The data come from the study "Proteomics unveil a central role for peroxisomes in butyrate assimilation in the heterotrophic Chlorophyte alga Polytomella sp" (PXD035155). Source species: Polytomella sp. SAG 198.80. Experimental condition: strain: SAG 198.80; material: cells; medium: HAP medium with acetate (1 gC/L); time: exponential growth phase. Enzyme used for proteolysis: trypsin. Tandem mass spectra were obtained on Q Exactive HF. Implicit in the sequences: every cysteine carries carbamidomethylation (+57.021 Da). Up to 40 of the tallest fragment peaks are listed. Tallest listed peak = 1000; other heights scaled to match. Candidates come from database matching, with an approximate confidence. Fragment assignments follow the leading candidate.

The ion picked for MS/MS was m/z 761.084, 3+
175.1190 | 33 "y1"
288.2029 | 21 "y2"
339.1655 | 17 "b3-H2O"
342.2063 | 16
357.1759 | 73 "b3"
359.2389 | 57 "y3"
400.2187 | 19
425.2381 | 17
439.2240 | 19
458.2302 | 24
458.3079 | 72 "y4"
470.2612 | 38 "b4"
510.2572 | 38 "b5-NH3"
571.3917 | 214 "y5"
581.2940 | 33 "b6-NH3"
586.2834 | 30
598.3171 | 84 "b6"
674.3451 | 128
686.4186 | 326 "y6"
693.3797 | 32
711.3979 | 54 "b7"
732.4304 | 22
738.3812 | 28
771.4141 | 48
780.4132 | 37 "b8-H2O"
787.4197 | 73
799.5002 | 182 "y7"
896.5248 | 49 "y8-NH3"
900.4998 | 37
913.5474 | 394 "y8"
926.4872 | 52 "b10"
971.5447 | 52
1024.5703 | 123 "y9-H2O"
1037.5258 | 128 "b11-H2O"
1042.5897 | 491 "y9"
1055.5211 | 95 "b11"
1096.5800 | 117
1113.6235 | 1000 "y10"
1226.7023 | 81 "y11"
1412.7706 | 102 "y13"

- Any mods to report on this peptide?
  No, none to report.

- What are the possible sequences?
  #1 QDLIGALSAGEIAENLDLVAIR | 99%

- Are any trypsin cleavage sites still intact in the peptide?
  No, none.

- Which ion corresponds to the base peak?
  The peak at m/z 1113.6235 is y10: the last 10 residues (AENLDLVAIR), charge 1+.